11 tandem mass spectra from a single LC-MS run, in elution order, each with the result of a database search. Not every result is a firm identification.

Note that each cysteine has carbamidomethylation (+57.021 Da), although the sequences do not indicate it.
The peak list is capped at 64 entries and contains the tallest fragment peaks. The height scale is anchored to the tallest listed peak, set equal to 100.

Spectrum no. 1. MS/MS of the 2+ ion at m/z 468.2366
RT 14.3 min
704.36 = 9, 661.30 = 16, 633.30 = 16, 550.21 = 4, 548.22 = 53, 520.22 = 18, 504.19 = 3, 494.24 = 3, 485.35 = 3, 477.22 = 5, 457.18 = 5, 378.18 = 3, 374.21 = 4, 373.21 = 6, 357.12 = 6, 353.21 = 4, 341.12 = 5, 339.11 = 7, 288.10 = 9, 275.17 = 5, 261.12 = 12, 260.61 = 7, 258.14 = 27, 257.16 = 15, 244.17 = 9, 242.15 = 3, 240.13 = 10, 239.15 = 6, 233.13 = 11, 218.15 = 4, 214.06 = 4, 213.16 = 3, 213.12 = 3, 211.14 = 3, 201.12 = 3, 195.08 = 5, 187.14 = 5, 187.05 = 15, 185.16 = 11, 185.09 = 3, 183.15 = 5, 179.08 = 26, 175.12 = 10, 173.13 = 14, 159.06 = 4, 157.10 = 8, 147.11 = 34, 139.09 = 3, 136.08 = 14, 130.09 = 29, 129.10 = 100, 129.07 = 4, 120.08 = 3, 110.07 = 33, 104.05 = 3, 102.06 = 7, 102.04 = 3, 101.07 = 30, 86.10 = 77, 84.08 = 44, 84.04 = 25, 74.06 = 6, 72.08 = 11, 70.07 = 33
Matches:
1) M[Oxidation]GT[Dehydrated]PYLQK [tentative]
Peaks accounted for:
  70.07 imm(P)
  84.04 imm(Q-17)
  84.08 imm(K-17)
  86.10 imm(L/I)
  101.07 imm(Q)
  104.05 imm(M)
  129.10 y1-18
  130.09 y1-17
  136.08 imm(Y)
  147.11 y1
  187.05 b2-18
  257.16 y2-18
  258.14 y2-17
  275.17 y2
  288.10 b3
  374.21 int PYL
  548.22 b5
  633.30 a6
  661.30 b6

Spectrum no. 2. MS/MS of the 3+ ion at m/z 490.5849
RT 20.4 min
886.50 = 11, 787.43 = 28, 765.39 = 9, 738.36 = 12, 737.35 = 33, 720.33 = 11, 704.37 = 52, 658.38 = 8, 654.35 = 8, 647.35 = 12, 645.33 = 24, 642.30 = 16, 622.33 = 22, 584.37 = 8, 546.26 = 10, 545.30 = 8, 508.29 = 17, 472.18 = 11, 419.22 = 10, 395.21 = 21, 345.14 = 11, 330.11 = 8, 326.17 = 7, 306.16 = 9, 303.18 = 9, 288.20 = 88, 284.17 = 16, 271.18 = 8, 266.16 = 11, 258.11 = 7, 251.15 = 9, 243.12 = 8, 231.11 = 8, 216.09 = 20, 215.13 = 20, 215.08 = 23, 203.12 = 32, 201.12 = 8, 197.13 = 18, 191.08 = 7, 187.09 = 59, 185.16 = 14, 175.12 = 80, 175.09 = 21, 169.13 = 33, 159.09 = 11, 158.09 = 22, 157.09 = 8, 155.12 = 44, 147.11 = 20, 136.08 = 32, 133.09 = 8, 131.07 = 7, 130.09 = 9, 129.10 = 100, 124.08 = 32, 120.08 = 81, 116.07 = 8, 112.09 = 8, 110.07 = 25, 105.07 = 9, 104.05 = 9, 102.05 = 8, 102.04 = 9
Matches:
1) LSHGLQ[Deamidated]QAPFENK [speculative]
2) LSHGLQQ[Deamidated]APFENK [speculative]
Peaks accounted for for the leading candidate:
  102.05 imm(E)
  110.07 imm(H)
  120.08 imm(F)
  129.10 y1-18
  130.09 y1-17
  147.11 y1
  187.09 y3-17^2+
  201.12 b2
  395.21 b4
  508.29 b5
  765.39 b7

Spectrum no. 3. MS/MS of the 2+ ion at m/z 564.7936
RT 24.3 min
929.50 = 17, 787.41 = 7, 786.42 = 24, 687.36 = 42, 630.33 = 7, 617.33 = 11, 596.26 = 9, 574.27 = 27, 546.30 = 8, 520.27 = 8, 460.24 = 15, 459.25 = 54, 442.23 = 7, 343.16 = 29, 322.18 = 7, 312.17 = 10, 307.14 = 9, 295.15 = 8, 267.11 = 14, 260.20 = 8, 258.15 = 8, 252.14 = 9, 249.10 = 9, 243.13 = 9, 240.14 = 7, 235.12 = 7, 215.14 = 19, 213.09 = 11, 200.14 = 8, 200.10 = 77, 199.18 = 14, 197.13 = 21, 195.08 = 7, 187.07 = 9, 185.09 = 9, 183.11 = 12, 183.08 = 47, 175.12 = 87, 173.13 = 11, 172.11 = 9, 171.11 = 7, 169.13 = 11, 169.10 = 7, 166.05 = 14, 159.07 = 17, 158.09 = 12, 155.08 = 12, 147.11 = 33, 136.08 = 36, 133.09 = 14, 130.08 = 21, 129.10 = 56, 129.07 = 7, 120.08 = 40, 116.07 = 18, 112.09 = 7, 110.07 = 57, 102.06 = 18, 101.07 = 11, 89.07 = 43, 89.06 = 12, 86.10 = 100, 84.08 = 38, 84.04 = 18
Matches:
1) AQE[Methyl]VLDFHR [good]
Peaks accounted for:
  84.04 imm(Q-17)
  86.10 imm(L/I)
  101.07 imm(Q)
  110.07 imm(H)
  112.09 imm(R-17)
  120.08 imm(F)
  158.09 y1-17
  172.11 a2
  175.12 y1
  183.08 b2-17
  200.10 b2
  215.14 int E[Methyl]V-28
  243.13 int E[Methyl]V
  295.15 y2-17
  312.17 y2
  343.16 b3
  442.23 b4
  459.25 y3
  520.27 y8-18^2+
  574.27 y4
  687.36 y5
  786.42 y6
  929.50 y7

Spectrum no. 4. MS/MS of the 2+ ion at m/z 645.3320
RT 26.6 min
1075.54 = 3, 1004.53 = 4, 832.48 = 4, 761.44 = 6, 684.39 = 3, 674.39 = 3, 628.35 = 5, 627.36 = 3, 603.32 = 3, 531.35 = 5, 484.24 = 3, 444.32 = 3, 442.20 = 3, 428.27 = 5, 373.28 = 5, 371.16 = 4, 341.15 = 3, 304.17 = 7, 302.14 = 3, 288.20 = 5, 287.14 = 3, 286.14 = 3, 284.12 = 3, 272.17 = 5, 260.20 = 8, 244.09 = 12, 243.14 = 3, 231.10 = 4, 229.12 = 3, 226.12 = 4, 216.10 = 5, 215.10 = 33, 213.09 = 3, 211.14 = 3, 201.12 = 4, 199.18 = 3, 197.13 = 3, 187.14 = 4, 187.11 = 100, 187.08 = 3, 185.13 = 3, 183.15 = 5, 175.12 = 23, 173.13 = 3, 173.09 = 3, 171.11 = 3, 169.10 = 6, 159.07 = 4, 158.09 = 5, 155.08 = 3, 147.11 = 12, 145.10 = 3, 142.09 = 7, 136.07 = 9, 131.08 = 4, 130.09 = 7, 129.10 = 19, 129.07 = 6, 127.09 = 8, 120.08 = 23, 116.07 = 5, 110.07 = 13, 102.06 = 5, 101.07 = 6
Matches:
1) DVAGDASE[Methyl]SALLK [good]
Peaks accounted for:
  129.10 y1-18
  130.09 y1-17
  147.11 y1
  171.11 int VA
  185.13 int AL
  187.11 a2
  213.09 int SE[Methyl]-18
  215.10 b2
  231.10 int SE[Methyl]
  244.09 int AGD
  260.20 y2
  286.14 b3
  302.14 int ASE[Methyl]
  373.28 y3
  444.32 y4
  531.35 y5
  761.44 y7
  832.48 y8
  1004.53 y10
  1075.54 y11

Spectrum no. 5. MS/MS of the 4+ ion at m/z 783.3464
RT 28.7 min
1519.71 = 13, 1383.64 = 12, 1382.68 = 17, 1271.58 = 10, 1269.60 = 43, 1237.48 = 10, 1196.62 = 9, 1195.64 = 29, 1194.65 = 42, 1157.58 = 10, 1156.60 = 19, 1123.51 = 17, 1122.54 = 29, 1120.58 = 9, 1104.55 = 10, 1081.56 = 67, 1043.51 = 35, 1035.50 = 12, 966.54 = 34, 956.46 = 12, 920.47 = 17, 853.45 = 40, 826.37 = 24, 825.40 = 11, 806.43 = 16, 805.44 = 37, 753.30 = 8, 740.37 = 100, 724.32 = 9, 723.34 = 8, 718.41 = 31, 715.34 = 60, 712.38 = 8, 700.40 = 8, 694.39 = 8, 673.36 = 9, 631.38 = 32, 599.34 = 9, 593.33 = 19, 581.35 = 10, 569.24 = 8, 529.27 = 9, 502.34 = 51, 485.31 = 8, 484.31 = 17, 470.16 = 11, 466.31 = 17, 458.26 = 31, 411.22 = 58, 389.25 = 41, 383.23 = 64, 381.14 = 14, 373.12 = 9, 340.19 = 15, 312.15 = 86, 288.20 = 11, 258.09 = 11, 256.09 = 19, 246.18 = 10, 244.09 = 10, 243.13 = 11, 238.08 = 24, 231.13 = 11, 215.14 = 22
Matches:
1) D[Dehydrated]GEPIENEEEDDEKHIFSDDSSELTIR [speculative]
2) DGEPIENEEED[Dehydrated]DEKHIFSDDSSELTIR [speculative]
3) DGEPIENEEEDD[Dehydrated]EKHIFSDDSSELTIR [speculative]
4) DGE[Dehydrated]PIENEEEDDEKHIFSDDSSELTIR [speculative]
Peaks accounted for for the leading candidate:
  256.09 a3
  288.20 y2
  340.19 int EPI
  381.14 b4
  389.25 y3
  485.31 y4-17
  502.34 y4
  631.38 y5
  700.40 y6-18
  718.41 y6
  805.44 y7
  920.47 y8
  1035.50 y9
  1122.54 y10
  1269.60 y11
  1382.68 y12
  1519.71 y13

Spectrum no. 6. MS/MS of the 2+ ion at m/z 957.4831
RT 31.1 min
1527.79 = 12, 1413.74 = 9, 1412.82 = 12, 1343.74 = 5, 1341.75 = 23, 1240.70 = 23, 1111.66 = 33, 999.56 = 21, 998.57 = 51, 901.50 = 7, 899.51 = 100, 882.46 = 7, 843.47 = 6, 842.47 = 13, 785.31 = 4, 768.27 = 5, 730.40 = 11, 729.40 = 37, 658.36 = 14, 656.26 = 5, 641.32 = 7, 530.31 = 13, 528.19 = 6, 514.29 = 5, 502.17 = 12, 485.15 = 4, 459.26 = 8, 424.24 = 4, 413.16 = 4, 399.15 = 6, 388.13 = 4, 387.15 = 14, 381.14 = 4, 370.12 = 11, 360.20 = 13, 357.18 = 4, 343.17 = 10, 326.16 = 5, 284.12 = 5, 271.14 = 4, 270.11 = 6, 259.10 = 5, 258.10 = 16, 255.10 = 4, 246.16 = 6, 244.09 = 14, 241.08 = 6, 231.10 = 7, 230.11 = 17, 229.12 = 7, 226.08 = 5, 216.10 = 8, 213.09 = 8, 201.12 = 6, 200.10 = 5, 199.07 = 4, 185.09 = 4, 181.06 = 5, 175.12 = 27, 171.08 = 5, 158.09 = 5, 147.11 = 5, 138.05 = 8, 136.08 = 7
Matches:
1) NE[Methyl]EDATELVGLAQAVNAR [tentative]
2) NEE[Methyl]DATELVGLAQAVNAR [tentative]
Peaks accounted for for the leading candidate:
  158.09 y1-17
  175.12 y1
  200.10 int AQ
  230.11 a2
  241.08 b2-17
  246.16 y2
  258.10 b2
  343.17 y3-17
  360.20 y3
  370.12 b3-17
  387.15 b3
  388.13 int E[Methyl]ED
  459.26 y4
  485.15 b4-17
  502.17 b4
  530.31 y5
  656.26 b6-18
  658.36 y6
  729.40 y7
  842.47 y8
  899.51 y9
  998.57 y10
  1111.66 y11
  1240.70 y12
  1341.75 y13
  1527.79 y15

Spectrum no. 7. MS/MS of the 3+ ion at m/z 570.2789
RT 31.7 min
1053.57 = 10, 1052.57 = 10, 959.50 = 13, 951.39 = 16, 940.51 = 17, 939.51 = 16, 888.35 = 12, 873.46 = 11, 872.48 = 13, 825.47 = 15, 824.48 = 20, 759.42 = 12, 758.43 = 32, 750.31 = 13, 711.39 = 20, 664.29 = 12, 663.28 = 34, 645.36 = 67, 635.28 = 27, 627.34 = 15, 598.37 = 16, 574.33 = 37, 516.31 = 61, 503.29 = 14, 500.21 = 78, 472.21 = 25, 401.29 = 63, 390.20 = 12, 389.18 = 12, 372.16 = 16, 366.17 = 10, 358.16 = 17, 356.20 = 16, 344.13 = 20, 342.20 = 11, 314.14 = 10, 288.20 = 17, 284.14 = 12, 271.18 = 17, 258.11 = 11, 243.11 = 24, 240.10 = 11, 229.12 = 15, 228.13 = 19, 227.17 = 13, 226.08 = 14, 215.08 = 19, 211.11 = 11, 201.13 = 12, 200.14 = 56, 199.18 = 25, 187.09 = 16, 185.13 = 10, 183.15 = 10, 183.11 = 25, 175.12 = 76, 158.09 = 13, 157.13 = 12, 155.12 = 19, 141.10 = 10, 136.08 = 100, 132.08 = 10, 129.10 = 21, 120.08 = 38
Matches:
1) M[Oxidation]LE[Dehydrated]QYSSNLEDLIR [fair]
Peaks accounted for:
  136.08 imm(Y)
  158.09 y1-17
  175.12 y1
  199.18 int LI-28
  200.14 int NL-28
  227.17 int LI
  228.13 int NL
  240.10 int E[Dehydrated]Q
  271.18 y2-17
  288.20 y2
  372.16 b3
  401.29 y3
  500.21 b4
  516.31 y4
  627.34 y5-18
  645.36 y5
  663.28 b5
  750.31 b6
  758.43 y6
  872.48 y7
  951.39 b8
  959.50 y8

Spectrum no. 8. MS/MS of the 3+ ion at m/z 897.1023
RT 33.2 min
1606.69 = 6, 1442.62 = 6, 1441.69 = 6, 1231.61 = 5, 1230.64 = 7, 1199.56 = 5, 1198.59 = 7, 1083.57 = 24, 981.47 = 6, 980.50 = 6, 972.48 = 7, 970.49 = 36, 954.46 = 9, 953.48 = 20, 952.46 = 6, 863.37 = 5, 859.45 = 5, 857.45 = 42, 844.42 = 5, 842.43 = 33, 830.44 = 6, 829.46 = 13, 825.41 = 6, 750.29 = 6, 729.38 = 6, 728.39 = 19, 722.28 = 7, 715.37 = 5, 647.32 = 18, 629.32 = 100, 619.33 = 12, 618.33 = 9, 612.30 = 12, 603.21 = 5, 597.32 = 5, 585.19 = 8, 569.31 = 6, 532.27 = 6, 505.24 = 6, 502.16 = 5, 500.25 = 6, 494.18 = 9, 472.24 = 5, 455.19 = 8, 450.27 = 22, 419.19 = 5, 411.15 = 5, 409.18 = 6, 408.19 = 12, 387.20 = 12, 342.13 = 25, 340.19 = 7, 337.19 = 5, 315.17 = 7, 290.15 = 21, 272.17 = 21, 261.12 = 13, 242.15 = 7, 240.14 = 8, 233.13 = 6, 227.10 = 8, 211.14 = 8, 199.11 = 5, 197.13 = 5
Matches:
1) [Glu->pyro-Glu]-EKPYFPIPEDCTFIQNVPLEDR [tentative]
Peaks accounted for:
  197.13 int VP
  199.11 int PE-28
  211.14 int PI
  227.10 int PE
  240.14 b2
  290.15 y2
  315.17 y5^2+
  337.19 b3
  340.19 int IPE
  408.19 int PYF
  419.19 y3
  500.25 b4
  502.16 int PEDC
  505.24 int PYFP
  532.27 y4
  603.21 int PEDCT
  612.30 y5-17
  618.33 int PYFPI
  619.33 a5
  629.32 y5
  647.32 b5
  728.39 y6
  825.41 y7-17
  829.46 a7
  842.43 y7
  857.45 b7
  953.48 y8-17
  970.49 y8
  981.47 b16^2+
  1083.57 b9
  1198.59 b10
  1230.64 y10
  1442.62 b12-17

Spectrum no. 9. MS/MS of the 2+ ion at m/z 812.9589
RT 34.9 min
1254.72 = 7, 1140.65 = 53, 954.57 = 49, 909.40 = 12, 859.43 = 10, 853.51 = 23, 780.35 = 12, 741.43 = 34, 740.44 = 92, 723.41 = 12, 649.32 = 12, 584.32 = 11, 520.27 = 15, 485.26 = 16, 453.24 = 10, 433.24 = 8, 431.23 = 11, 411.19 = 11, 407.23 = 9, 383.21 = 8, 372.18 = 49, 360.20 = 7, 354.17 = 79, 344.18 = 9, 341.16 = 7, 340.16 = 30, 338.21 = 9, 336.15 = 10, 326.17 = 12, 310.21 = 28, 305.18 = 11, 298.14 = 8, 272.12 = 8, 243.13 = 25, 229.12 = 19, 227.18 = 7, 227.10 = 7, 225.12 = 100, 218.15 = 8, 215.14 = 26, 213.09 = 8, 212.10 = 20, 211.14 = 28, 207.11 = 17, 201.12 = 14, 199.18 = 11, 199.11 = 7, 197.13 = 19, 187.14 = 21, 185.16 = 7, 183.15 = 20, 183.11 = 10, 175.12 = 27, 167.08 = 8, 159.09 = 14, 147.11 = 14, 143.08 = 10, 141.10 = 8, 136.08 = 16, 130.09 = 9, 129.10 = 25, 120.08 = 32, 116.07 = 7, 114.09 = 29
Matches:
1) [Acetyl]-VTEIWTLPLVAGQR [good]
Peaks accounted for:
  114.09 a1
  159.09 imm(W)
  175.12 y1
  183.15 int LP-28
  211.14 int LP
  215.14 a2
  225.12 b2-18
  243.13 b2
  310.21 int PLV
  344.18 a3
  354.17 b3-18
  360.20 y3
  372.18 b3
  431.23 y4
  485.26 b4
  723.41 y7-17
  740.44 y7
  853.51 y8
  954.57 y9
  1140.65 y10

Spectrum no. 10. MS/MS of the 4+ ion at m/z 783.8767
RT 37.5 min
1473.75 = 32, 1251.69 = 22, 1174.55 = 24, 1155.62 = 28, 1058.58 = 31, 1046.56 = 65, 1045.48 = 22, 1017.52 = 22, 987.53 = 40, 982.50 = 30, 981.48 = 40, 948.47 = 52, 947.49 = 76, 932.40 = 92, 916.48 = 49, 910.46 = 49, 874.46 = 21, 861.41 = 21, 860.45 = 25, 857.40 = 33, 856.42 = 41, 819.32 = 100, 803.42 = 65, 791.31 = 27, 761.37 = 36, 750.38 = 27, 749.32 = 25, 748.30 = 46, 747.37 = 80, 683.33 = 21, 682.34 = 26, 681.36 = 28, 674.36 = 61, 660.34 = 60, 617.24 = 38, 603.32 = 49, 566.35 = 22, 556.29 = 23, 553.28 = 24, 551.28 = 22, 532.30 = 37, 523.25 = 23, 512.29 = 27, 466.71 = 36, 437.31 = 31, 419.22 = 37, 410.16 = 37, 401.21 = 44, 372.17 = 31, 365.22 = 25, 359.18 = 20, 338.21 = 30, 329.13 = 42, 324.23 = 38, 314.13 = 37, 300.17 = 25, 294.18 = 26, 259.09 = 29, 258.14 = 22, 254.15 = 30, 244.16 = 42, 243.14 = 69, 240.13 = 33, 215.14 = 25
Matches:
1) MGM[Oxidation]E[Dehydrated]AVMALLEATPDTPACVVSLSGNQSVR [speculative]
2) M[Oxidation]GME[Dehydrated]AVMALLEATPDTPACVVSLSGNQSVR [speculative]
Peaks accounted for for the leading candidate:
  240.13 int LSG-18
  258.14 int LSG
  314.13 int TPD
  329.13 int PAC
  603.32 y5
  617.24 b6
  660.34 y6
  747.37 y7
  819.32 b8
  860.45 y8
  932.40 b9
  947.49 y9
  1045.48 b10
  1046.56 y10
  1174.55 b11
  1473.75 y14

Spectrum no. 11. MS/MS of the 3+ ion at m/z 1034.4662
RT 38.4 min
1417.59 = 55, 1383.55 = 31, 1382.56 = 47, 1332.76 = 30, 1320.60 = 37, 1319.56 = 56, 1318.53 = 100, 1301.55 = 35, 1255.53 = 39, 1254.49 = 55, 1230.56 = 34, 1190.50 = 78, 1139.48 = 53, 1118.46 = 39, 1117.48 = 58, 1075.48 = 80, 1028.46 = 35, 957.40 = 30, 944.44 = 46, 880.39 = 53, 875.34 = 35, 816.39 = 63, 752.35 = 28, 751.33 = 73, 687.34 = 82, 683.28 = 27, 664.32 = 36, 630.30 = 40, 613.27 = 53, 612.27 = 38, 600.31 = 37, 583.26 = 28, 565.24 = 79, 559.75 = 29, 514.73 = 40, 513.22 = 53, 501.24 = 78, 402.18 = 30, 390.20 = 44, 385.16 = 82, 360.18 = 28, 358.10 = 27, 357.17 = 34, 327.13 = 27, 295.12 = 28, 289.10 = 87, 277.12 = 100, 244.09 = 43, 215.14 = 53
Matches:
1) ELCQVEESAALFELVQDMQESVNM[Oxidation]ER with an M+1 precursor [fair]
2) ELCQVEESAALFELVQ[Deamidated]DMQESVNM[Oxidation]ER [speculative]
Peaks accounted for for the leading candidate:
  215.14 a2
  357.17 int QVE
  385.16 b3-18
  390.20 int LFE
  402.18 int LCQ
  501.24 y4-64
  513.22 b4-18
  565.24 y4
  600.31 y5-64
  612.27 b5-18
  613.27 b5-17
  630.30 b5
  664.32 y5
  683.28 y11-17^2+
  687.34 y6-64
  751.33 y6
  816.39 y7-64
  880.39 y7
  944.44 y8-64
  957.40 b8-18
  1028.46 precursor-17^3+
  1075.48 y9-64
  1117.48 b10
  1139.48 y9
  1190.50 y10-64
  1230.56 b11
  1254.49 y10
  1382.56 y11

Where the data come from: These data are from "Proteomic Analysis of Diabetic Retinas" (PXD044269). Sample organism: Mus musculus. The sample: strain: C57BL/6J; material: retina; extract: global proteome (no glycan enrichment). Digestion: trypsin. Which instrument and fragmentation? LTQ Orbitrap Velos and HCD.